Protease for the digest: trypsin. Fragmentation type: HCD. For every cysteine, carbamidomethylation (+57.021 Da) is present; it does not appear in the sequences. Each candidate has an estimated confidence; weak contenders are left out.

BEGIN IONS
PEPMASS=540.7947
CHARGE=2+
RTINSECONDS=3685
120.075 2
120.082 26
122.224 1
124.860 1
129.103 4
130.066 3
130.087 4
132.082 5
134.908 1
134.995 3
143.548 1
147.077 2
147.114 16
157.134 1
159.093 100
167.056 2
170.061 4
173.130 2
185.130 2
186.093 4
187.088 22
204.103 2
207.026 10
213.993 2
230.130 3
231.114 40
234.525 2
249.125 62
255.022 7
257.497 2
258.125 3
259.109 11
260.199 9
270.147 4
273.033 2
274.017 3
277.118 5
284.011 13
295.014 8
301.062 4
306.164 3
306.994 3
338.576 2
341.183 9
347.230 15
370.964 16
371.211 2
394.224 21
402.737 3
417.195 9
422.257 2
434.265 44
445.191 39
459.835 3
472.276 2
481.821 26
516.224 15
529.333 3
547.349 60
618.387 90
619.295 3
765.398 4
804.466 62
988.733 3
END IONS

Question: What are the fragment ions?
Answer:
* 147.114 = y1 +K
* 260.199 = y2 +I
* 347.230 = y3 +S
* 434.265 = y4 +S
* 547.349 = y5 +L
* 618.387 = y6 +A
* 804.466 = y7 +W
* 402.737 = y7(2+)
* 277.118 = b2 +EF
* 129.103 = y1-H2O
* 130.087 = y1-NH3
* 529.333 = y5-H2O
* 394.224 = y7-NH3(2+)
* 259.109 = b2-H2O
* 445.191 = b3-H2O
* 516.224 = b4-H2O
* 249.125 = a2
* 157.134 = int(AL-CO)
* 185.130 = int(AL)
* 230.130 = int(WA-CO)
* 258.125 = int(WA)
* 371.211 = int(WAL)
* 120.082 = F immonium
* 159.093 = W immonium

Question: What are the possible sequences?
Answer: {"EFWALSSIK": 0.99}

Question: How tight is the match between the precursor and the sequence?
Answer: The expected m/z is 540.7898, making the error +9.0 ppm.

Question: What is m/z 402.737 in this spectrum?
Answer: The ion y7(2+) accounts for m/z 402.737: the last 7 residues (WALSSIK), charge 2+.

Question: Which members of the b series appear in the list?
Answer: b2.

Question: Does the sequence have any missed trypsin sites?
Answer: Count: 0.